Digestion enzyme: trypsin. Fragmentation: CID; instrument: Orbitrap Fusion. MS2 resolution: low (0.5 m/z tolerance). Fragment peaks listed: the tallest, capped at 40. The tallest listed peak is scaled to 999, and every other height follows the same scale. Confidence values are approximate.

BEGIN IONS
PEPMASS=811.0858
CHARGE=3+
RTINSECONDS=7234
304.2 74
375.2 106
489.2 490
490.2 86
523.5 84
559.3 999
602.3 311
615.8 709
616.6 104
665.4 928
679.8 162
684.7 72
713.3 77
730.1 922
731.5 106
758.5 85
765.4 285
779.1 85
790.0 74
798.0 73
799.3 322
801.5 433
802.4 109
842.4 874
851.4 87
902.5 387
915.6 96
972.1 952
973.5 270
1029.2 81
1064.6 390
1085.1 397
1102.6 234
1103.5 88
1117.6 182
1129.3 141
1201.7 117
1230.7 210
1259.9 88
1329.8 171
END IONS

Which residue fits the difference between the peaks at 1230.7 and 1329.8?
Peak-to-peak difference 99.1; matches valine (V), residue mass 99.1.

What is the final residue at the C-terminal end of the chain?
Arginine (R)

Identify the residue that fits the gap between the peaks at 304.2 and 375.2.
With a residue mass of 71.0, alanine (A) matches the gap of 71.0.

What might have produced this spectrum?
[+229.1629]-LTGEQC[+57.0215]QALVEATAQLNAER [0.99]

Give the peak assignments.
304.2: y2; 375.2: y3; 489.2: y4; 602.3: y5; 801.5: y7; 902.5: y8; 973.5: y9; 1102.6: y10; 1201.7: y11; 758.5: b5; 1117.6: b8; 559.3: b8^2; 1230.7: b9; 615.8: b9^2; 1329.8: b10; 665.4: b10^2; 730.1: b11^2; 765.4: b12^2; 851.4: b14^2; 915.6: b15^2; 972.1: b16^2; 1029.2: b17^2; 1064.6: b18^2; 1129.3: b19^2; 713.3: y6-NH3; 842.4: b14-H2O^2; 490.2: y4 13C; 802.4: y7 13C; 1103.5: y10 13C